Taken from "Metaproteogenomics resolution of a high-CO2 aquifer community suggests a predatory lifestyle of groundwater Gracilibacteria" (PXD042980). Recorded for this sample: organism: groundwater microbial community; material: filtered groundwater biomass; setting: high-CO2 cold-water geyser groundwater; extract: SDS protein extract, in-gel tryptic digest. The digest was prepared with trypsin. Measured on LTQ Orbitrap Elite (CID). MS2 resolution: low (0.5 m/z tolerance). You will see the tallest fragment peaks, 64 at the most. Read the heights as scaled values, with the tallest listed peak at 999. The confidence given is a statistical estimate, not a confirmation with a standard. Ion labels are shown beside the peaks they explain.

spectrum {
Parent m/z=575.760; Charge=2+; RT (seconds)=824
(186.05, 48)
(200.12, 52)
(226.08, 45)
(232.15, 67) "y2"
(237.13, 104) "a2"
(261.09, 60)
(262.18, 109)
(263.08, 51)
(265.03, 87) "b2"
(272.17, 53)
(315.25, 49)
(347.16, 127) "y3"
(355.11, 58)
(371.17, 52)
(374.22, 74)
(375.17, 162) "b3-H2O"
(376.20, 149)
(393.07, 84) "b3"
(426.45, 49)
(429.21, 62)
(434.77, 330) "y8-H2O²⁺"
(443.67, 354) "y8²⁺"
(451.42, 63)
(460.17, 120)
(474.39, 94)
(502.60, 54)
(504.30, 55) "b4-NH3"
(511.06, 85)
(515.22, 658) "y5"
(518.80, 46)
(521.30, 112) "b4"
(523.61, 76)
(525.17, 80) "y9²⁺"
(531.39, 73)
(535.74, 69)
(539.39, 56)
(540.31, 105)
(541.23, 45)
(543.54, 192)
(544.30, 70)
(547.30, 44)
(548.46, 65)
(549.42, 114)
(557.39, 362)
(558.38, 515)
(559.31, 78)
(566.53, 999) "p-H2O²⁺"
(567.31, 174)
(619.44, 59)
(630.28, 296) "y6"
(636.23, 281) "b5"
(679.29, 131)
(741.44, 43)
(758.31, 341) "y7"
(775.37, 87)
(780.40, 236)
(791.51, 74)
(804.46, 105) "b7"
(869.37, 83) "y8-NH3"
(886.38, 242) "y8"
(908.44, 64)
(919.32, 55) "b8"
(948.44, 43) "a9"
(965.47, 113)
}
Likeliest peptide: TYQQDPAN[+0.9840]GR - 0.99
Mods: deamidation on N8 | Chemical formula: C47H71N15O19 | Monoisotopic mass: 1149.5051 Da | Cleavages seen: 7 of 9 | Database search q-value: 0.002 | Neutral mass: 1149.505 Da